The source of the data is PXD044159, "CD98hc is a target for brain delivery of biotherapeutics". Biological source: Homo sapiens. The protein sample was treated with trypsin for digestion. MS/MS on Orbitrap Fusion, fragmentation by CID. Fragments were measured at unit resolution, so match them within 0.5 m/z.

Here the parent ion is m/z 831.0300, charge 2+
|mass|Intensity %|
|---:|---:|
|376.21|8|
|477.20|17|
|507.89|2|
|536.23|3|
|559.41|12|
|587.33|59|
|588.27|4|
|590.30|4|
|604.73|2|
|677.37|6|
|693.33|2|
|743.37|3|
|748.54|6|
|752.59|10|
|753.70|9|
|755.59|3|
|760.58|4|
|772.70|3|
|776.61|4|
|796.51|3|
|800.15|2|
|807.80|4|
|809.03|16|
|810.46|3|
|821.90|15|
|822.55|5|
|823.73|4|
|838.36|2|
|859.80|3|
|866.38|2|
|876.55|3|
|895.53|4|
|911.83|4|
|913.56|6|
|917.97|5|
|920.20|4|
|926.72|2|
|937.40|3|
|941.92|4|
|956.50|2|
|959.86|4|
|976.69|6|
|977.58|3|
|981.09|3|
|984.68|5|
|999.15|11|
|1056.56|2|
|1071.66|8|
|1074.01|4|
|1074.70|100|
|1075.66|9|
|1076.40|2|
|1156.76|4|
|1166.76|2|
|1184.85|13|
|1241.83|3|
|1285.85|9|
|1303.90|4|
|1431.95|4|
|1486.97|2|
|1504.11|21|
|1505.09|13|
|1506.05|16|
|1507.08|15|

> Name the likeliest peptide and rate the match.
(+229.16)-K(+229.16)PTQASITK(+229.16)
Estimated confidence: confident

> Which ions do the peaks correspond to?
1074.70: y8+ | 587.33: b1+ | 477.20: y2+ | 821.90: p-H2O++ | 1184.85: b7+ | 559.41: a1+ | 1285.85: b8+ | 1075.66: y8+ M+1 | 376.21: y1+ | 1071.66: b6+ | 748.54: y5+ | 677.37: y4+ | 913.56: b4+ | 984.68: b5+ | 590.30: y3+ | 1156.76: a7+ | 588.27: b1+ M+1 | 895.53: b4-H2O+ | 876.55: y6+ | 1056.56: y8-H2O+ | 1166.76: b7-H2O+

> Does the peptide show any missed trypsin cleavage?
Zero.

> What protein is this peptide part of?
Syntaxin-binding protein 6 (STXBP6, Q8NFX7), residues 56 to 64.